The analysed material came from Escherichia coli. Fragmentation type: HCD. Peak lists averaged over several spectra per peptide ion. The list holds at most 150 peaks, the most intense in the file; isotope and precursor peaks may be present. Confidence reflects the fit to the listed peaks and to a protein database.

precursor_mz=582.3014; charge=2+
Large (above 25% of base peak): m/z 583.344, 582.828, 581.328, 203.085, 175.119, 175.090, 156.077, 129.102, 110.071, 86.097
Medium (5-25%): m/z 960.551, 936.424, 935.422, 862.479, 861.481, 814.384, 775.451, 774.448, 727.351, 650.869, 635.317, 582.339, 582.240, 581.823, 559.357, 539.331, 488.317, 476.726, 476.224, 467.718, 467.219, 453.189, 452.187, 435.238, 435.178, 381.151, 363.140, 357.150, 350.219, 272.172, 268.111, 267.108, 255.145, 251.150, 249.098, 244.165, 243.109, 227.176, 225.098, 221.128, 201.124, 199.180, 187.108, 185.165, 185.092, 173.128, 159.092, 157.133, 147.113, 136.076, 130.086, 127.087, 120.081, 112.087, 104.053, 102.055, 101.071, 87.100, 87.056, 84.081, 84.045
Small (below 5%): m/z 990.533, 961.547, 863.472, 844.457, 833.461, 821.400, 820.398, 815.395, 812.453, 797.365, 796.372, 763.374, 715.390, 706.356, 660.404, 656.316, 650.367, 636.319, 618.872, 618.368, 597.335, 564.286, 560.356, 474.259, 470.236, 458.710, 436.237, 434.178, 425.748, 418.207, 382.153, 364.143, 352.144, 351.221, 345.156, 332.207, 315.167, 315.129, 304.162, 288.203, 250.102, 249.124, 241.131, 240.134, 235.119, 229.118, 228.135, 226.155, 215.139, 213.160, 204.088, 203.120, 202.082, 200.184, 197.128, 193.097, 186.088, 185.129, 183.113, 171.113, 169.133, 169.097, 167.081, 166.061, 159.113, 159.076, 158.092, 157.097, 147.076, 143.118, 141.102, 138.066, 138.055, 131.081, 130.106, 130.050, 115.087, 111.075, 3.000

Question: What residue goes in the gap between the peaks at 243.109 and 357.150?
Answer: The residue mass of asparagine (N) is 114.043, which matches the gap of 114.041.

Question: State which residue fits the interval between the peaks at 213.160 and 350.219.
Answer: That is a gap of 137.059, so it matches histidine (H) (residue mass 137.059).

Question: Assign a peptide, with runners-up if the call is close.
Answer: {"VLHSAWLNSH": "firm, 99%"}

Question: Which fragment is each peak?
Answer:
y1: 156.077
y2: 243.109
y3: 357.150
y4: 470.236
y5: 656.316
y6: 727.351
y7: 814.384
y8²⁺: 476.224
b2: 213.160
b3: 350.219
y1-H2O: 138.066
y2-H2O: 225.098
y7-H2O: 796.372
y8-H2O²⁺: 467.219
b3-H2O: 332.207
a2: 185.165
int(LNS): 315.167
int(SAW): 345.156
Imm-L/I: 86.097
Imm-N: 87.056
Imm-H: 110.071
Imm-W: 159.092
Imm-L/I+i: 87.100
Imm-H+i: 111.075
b3+i: 351.221
y8-H2O²⁺+i: 467.718
y8²⁺+i: 476.726
y7-H2O+i: 797.365
y7+i: 815.395

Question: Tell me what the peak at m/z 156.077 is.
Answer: Ion y1 is the peak at m/z 156.077: the last residue (H), charge 1+.

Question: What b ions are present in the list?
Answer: b2 and b3.